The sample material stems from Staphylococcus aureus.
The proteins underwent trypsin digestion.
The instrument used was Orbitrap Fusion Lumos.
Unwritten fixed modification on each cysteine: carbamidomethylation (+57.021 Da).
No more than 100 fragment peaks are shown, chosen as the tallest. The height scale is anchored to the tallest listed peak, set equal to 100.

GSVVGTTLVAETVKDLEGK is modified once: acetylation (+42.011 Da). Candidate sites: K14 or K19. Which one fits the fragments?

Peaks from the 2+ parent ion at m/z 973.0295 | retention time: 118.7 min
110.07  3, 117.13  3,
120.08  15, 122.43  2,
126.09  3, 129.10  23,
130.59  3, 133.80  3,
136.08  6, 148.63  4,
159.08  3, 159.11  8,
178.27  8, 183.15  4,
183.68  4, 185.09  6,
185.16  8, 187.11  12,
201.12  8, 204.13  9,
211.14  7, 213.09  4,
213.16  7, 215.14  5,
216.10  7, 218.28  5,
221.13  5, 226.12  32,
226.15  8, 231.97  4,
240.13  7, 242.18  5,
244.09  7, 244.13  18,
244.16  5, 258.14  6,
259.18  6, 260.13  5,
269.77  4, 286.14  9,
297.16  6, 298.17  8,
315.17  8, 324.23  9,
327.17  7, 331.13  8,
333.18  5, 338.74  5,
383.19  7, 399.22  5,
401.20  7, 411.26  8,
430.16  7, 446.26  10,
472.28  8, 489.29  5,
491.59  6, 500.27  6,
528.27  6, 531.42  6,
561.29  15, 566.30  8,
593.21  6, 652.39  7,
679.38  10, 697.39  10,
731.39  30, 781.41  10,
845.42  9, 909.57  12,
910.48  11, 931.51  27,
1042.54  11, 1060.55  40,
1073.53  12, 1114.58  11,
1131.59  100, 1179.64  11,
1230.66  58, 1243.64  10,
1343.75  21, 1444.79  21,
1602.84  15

The evidence from y2 at 204.13, y4 at 446.26 and y5 at 561.29 fits K14 and not K19. Site = K14; peptide = GSVVGTTLVAETVK[Acetyl]DLEGK.

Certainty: strong
Ion assignments:
126.09 immonium K(ac)-17
129.10 y1-18
159.08 int(GT)
185.16 int(LV-28)
187.11 y2-17
201.12 int(TV)
204.13 y2
213.16 int(LV)
215.14 int(TL)
226.12 b3-18
240.13 int(VGT-18)
244.13 b3
258.14 int(VGT)
286.14 int(K[Acetyl]D)
315.17 y3-18
333.18 y3
399.22 int(K[Acetyl]DL)
401.20 int(VAET)
446.26 y4
500.27 int(ETVK[Acetyl])
528.27 int(K[Acetyl]DLE)
561.29 y5
566.30 y10^2+
697.39 b8-18
731.39 y6
931.51 y8
1042.54 y9-18
1060.55 y9
1131.59 y10
1230.66 y11
1343.75 y12
1444.79 y13
1602.84 y15